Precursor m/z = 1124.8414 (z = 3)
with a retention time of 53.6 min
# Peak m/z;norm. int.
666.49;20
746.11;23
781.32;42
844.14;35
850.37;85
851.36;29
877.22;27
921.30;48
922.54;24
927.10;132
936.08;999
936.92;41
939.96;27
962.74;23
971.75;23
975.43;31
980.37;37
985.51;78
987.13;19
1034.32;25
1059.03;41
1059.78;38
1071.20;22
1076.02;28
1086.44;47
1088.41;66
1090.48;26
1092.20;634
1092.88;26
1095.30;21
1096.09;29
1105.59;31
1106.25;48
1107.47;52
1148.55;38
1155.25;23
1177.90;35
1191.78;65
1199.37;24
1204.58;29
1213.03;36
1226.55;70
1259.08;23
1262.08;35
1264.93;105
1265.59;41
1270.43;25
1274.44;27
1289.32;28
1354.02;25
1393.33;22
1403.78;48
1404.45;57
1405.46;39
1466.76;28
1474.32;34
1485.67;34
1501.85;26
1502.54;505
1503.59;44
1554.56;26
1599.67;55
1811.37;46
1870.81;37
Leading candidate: LRS[Phospho]YEDMIGEEVPPDQYYWAPLAQHER, 95%
Calculated monoisotopic mass: 3371.4958 Da | Mass error: +1.9 ppm | Share of listed intensity explained: 70% | Stretches of unproven order: L1-D6, G9-E10, P13-Y17, P21-Q24, H25-R27
Ion assignments: 844.14 [b6+], 850.37 [y7+], 851.36 [y7+ isotope], 877.22 [b7-H3PO4+], 927.10 [y15-H2O++], 936.08 [y15++], 975.43 [b7+], 985.51 [y16++], 1088.41 [b8+], 1090.48 [y9-NH3+], 1092.20 [precursor-H3PO4+++], 1107.47 [y9+], 1213.03 [b20-H3PO4++], 1226.55 [b19++], 1264.93 [y21++], 1270.43 [y10+], 1274.44 [b10+], 1404.45 [b12-H3PO4+], 1405.46 [b12-H3PO4+ isotope], 1466.76 [b24++], 1502.54 [b12+], 1503.59 [b12+ isotope], 1870.81 [y15+]

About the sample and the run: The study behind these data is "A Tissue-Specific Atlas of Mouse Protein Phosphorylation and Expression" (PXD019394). Taxon: Mus musculus. Protease used: trypsin. Instrument: LTQ Orbitrap; fragmentation: CID. Low-resolution MS/MS; allow 0.5 m/z on fragment masses.